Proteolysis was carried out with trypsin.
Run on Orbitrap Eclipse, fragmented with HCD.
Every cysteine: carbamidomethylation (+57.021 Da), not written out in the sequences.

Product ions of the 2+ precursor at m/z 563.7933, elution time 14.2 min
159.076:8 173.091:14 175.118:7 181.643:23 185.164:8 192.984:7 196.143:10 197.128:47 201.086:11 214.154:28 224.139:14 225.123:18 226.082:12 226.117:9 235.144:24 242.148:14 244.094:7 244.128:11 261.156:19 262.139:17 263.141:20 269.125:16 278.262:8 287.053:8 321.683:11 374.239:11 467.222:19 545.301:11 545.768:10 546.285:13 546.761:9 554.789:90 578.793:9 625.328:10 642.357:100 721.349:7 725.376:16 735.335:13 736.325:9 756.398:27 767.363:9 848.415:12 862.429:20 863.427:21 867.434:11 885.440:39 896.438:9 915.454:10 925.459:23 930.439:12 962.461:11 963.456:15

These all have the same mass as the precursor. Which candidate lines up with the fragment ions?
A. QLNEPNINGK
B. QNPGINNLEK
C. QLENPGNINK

Result: C, QLENPGNINK.

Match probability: 99%
Peak identities: 261.16 = y2 +NK | 374.24 = y3 +I | 545.30 = y5 +GN | 642.36 = y6 +P | 321.68 = y6^2+ | 756.40 = y7 +N | 885.44 = y8 +E | 242.15 = b2 +QL | 244.13 = y2-NH3 | 625.33 = y6-NH3 | 867.43 = y8-H2O | 224.14 = b2-H2O | 225.12 = b2-NH3 | 467.22 = b4-H2O | 735.34 = b7-H2O | 736.33 = b7-NH3 | 848.42 = b8-H2O | 962.46 = b9-H2O | 963.46 = b9-NH3 | 214.15 = a2 | 554.79 = precursor-H2O^2+ | 226.08 = int. EN-H2O | 244.09 = int. EN | 269.13 = int. NPG